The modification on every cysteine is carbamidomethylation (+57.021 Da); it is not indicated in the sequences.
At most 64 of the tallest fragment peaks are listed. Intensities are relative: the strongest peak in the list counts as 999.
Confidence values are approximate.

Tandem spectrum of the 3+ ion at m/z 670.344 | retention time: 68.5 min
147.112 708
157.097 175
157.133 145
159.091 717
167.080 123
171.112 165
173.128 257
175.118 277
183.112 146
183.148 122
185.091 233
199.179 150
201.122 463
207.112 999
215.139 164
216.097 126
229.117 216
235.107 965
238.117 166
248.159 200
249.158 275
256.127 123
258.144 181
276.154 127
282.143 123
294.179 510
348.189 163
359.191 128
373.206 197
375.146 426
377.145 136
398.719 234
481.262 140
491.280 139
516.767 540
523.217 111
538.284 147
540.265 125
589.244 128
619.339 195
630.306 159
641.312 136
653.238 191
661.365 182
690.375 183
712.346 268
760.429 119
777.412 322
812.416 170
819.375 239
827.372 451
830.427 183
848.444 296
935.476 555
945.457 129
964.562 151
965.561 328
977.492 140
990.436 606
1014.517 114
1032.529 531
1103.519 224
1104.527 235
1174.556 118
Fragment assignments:
m/z 147.11: y1
m/z 173.13: a2
m/z 183.11: b2-H2O
m/z 201.12: b2
m/z 238.12: int. PSA-H2O
m/z 256.13: int. PSA
m/z 258.14: int. GIS
m/z 348.19: int. ISF
m/z 491.28: y5
m/z 516.77: y11++
m/z 619.34: y6
m/z 630.31: b6
m/z 690.38: y7
m/z 777.41: y8
m/z 812.42: b8-H2O
m/z 830.43: b8
m/z 848.44: y9
m/z 935.48: y10
m/z 977.49: b9
m/z 1014.52: y11-H2O
m/z 1032.53: y11
Match: SLKEDGISFPSASAQGSTVK - 99%
Modifications: none
Elemental formula: C86H141N23O32
Calculated monoisotopic mass: 2008.0113 Da
Explained intensity: 34%
Bond coverage: 11 of 19
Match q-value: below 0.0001
Source protein: Signal transducing adaptor molecule (SH3 domain and ITAM motif) 2 (STAM2, A0A671X2I0)
Position in protein: 142-161
Residues the ladder does not order: S1-L2, K3-G6, I7-S8, G16-V19

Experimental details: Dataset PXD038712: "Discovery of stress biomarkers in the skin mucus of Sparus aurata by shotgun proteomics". The sample analysed here came from Sparus aurata. Sample conditions: material: skin mucus; treatment: hypoxia. Proteins were digested with trypsin. Mass spectrometer: Q Exactive.